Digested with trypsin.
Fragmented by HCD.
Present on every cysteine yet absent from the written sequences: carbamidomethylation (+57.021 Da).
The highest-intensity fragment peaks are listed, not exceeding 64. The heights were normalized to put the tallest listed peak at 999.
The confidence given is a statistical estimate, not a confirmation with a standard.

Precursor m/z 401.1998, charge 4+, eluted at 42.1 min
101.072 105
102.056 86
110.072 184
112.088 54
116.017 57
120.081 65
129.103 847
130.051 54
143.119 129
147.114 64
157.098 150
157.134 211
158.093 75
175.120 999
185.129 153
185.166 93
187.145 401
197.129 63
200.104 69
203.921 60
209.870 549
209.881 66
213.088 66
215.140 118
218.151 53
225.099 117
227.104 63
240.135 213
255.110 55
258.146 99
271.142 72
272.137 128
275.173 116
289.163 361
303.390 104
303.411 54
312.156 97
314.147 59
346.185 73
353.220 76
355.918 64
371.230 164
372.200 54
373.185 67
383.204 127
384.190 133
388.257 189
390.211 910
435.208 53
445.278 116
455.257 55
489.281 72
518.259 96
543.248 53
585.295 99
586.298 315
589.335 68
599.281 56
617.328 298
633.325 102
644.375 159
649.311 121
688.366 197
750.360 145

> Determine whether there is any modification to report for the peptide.
No.

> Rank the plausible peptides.
- KELQESHTCVTNR [0.99]

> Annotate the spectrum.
{"imm. Q": 101.072, "imm. E": 102.056, "imm. H": 110.072, "imm. R-17": 112.088, "y1-17": 158.093, "y1": 175.120, "b2-18": 240.135, "b2": 258.146, "y2-17": 272.137, "y2": 289.163, "b3-18": 353.220, "b3": 371.230, "y3-18": 372.200, "y3-17": 373.185, "y3": 390.211, "y7-18^2+": 435.208, "y4": 489.281, "y9-18^2+": 543.248, "y5": 649.311, "y6": 750.360}

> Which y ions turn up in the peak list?
y1, y2, y3, y4, y5 and y6.

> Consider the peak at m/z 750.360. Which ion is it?
m/z 750.360 is labelled y6, which refers to the last 6 residues (TCVTNR), charge 1+.